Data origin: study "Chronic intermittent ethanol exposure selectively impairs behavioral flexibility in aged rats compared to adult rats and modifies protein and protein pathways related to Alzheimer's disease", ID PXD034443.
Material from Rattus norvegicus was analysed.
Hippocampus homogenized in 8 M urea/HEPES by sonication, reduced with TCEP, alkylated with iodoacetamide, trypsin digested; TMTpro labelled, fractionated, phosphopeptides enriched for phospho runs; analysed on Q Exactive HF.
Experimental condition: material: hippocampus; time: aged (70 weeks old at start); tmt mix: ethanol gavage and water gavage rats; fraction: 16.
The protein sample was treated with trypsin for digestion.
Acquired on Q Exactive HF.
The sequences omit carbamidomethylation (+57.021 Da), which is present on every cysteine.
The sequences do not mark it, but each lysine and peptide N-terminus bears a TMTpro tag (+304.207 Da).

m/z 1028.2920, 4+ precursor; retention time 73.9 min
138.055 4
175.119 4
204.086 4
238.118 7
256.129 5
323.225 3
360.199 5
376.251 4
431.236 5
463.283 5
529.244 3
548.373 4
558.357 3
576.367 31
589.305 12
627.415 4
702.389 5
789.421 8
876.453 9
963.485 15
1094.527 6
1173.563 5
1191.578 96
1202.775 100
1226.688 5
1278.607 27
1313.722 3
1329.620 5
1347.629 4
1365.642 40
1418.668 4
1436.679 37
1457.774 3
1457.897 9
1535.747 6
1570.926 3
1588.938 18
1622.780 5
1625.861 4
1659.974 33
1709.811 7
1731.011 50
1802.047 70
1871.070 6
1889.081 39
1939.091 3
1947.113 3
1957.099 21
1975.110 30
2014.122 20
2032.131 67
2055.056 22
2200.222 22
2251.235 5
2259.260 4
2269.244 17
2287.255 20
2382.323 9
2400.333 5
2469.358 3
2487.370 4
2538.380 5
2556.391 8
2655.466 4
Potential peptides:
#1 ASLPPKPGTMAAASSGPASLSSVASSPMSSSLGTAGQR: 99%
Modified residues: only the fixed ones
Calculated mass: 4109.1382 Da
Intensity explained: 70%
Taxon: Rattus norvegicus
Observed mass: 4109.139 Da
Fragment matches:
y1	175.119
y3	360.199
y4	431.236
y6	589.305
y7	702.389
y8	789.421
y9	876.453
y10	963.485
y11	1094.527
y12	1191.578
y13	1278.607
y14	1365.642
y15	1436.679
y16	1535.747
y17	1622.780
y18	1709.811
b1	376.251
b2	463.283
b3	576.367
b6	1202.775
b9	1457.897
b10	1588.938
b11	1659.974
b12	1731.011
b13	1802.047
b14	1889.081
y12-H2O	1173.563
y14-H2O	1347.629
y15-H2O	1418.668
b3-H2O	558.357
b10-H2O	1570.926
b14-H2O	1871.070
a3	548.373
int PGT-H2O	238.118
int PGT	256.129
int PGTMAA	529.244
int PPK	627.415